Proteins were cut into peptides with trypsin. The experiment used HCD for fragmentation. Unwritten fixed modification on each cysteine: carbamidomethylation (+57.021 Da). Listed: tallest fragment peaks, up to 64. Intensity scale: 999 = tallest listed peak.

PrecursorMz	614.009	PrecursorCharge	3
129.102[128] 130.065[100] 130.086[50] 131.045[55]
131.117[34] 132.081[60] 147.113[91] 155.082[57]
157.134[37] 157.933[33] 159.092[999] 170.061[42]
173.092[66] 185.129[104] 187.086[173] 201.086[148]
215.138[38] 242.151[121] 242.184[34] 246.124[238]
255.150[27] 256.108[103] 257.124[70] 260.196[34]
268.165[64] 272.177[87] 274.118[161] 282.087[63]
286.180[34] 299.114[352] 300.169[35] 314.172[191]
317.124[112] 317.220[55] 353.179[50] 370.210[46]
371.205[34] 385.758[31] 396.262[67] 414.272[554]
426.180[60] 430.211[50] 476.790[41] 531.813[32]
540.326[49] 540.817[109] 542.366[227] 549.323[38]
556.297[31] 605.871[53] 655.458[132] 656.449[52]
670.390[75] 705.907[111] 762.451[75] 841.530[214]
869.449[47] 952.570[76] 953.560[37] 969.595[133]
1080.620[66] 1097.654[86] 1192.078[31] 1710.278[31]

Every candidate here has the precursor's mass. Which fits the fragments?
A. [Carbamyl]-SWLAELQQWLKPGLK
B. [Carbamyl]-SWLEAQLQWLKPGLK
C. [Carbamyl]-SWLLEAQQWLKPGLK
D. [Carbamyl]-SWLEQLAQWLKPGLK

A. b and y ions matched in the spectrum: 17 for A, 14 for B, 15 for C and 13 for D.

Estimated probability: 90%
Interpreted peaks:
ion	m/z
y1	147.113
y2	260.196
y3	317.220
y4	414.272
y5	542.366
y6	655.458
y7	841.530
y8	969.595
y9	1097.654
y9 2+	549.323
y10 2+	605.871
y11 2+	670.390
y12 2+	705.907
y13 2+	762.451
b1	131.045
b2	317.124
b3	430.211
y1-H2O	129.102
y1-NH3	130.086
y4-H2O	396.262
y8-NH3	952.570
y8-NH3 2+	476.790
y9-NH3	1080.620
y9-NH3 2+	540.817
b2-H2O	299.114
int. PG	155.082
int. LA-CO	157.134
int. AE-CO	173.092
int. LA	185.129
int. AE	201.086
int. LQ	242.151
int. QQ	257.124
int. PGL	268.165
int. WL-CO	272.177
int. WL	300.169
int. LAE	314.172
int. LQQ	370.210
int. WLA	371.205
imm. W	159.092